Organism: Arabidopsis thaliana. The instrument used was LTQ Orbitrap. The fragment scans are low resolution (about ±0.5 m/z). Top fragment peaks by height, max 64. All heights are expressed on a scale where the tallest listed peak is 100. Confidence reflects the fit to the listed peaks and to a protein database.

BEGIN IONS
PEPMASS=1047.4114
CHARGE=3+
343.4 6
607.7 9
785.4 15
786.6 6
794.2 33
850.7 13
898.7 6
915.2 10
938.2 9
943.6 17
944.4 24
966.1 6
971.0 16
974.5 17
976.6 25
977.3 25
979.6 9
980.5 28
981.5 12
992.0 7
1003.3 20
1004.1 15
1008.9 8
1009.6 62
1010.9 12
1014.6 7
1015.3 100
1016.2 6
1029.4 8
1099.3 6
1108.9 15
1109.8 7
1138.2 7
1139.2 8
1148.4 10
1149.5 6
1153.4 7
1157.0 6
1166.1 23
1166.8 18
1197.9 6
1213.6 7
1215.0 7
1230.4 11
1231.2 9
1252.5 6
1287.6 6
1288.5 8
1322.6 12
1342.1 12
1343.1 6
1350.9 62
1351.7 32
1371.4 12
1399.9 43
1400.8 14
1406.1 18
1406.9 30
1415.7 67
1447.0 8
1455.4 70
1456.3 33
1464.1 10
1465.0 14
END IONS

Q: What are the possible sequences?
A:
#1 NVEGS[Phospho]NEDEEEEIEEDGEEISEVDHAK (99%)

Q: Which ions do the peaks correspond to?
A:
ion	m/z
y(7)	785.4
y(11)	1213.6
y(14)++	794.2
y(15)++	850.7
y(17)++	979.6
y(19)++	1108.9
y(20)++	1166.1
y(21)++	1230.4
y(23)++	1371.4
y(24)++	1399.9
y(25)++	1464.1
y(25)+++	976.6
y(26)+++	1009.6
b(3)	343.4
y(20)-H2O++	1157.0
y(24)-H3PO4++	1350.9
b(11)-H3PO4++ or y(11)++	607.7
y(16)++ or b(16)-H3PO4++	915.2

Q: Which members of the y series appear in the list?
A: y7, y11, y14, y15, y17, y19, y20, y21, y23, y24, y25 and y26.

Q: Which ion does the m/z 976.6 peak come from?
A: The identity of the m/z 976.6 peak is y(25)+++: the last 25 residues (EGSNEDEEEEIEEDGEEISEVDHAK), charge 3+.

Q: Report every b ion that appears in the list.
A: b3.